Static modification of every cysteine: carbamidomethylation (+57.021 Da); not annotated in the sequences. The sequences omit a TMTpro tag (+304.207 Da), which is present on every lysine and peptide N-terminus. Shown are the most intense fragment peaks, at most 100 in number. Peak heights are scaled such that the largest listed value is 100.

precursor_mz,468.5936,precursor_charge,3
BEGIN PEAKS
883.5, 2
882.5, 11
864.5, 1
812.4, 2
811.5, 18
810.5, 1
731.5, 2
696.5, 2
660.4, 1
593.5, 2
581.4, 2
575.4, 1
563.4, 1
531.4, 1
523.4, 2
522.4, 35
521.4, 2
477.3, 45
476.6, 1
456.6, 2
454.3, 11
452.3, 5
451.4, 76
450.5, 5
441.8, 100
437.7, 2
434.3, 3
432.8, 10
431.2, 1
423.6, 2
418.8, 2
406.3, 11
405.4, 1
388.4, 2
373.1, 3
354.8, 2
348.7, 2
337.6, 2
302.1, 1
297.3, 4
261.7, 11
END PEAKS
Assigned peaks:
  451.4 y1 +K
  522.4 y2 +A
  261.7 y2 2+
  297.3 y3 2+ +A
  434.3 b1 +E
  696.5 b3 +FD
  811.5 b4 +D
  882.5 b5 +A
  441.8 b5 2+
  477.3 b6 2+ +A
  432.8 b5-H2O 2+
  406.3 a1 or b4 2+
  452.3 y1 13C
  523.4 y2 13C
  812.4 b4 13C
  883.5 b5 13C
Call: EFDDAAK - 99%
Elemental formula: C50[13C]14H100N10[15N]4O20 | Precursor mass error: +0.0 ppm | Intensity explained: 87% | Bond coverage: 5 of 6 | Source protein: Uncharacterized protein (DEJ50_33010, A0A5P2D9V4) | Position in protein: 67-73 | Organism: Streptomyces venezuelae | Precursor neutral mass: 1402.759 Da | Order not fixed by the main ion series: F2-D3

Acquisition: Sample species: Streptomyces venezuelae. Conditions of this sample: strain: NRRL B-65442; material: mycelium from agar colonies; time: 5 days; mixed channels: wild type and mtrA deletion, each on MYM agar and R2YE agar; genome: NZ_CP018074.1. Cleavage enzyme: trypsin. Fragmentation: CID; instrument: Orbitrap Eclipse. Fragment masses are of low resolution, good to about 0.5 m/z.